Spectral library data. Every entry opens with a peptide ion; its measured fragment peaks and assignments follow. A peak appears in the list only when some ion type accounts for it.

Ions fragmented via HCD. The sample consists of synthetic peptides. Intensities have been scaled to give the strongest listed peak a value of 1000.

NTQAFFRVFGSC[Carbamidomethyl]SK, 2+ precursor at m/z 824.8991
```text
101.071 239 <immonium Q>
120.081 311 <immonium F>
129.102 1000 <y1-H2O>
130.086 294 <y1-NH3>
133.043 527 <immonium C(cam)>
147.113 436 <y1>
188.103 275 <a2>
198.087 171 <b2-H2O>
216.098 210 <b2>
234.145 439 <y2>
344.156 158 <b3>
394.175 192 <y3>
538.228 258 <y5>
685.299 189 <y6>
865.419 183 <b7>
1087.533 239 <y9>
1234.599 378 <y10>
1305.640 447 <y11>
1433.691 199 <y12>
```
Confidence: 0.99

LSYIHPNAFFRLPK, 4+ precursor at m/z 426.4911
```text
110.071 205 <immonium H>
120.081 138 <immonium F>
136.076 152 <immonium Y>
173.129 180 <a2>
201.123 100 <b2>
223.108 587 <internal SY-CO>
235.119 79 <internal HP>
244.166 98 <y2>
251.103 258 <internal SY>
251.149 241 <internal IH>
363.879 93 <y9(3+)>
409.565 241 <y10(3+)>
414.214 114 <internal YIH>
447.259 117 <y11(3+)>
496.789 55 <y8(2+)>
501.243 97 <internal SYIH>
501.614 228 <y12(3+)>
530.624 702 <y13(3+)>
536.801 77 <y9-NH3(2+)>
545.314 1000 <y9(2+)>
613.843 625 <y10(2+)>
660.424 150 <y5>
670.385 359 <y11(2+)>
673.853 89 <b11(2+)>
751.919 50 <y12(2+)>
752.417 59 <y12(2+)+i>
807.486 75 <y6>
878.523 63 <y7>
992.564 75 <y8>
1089.620 251 <y9>
```
Confidence: 0.99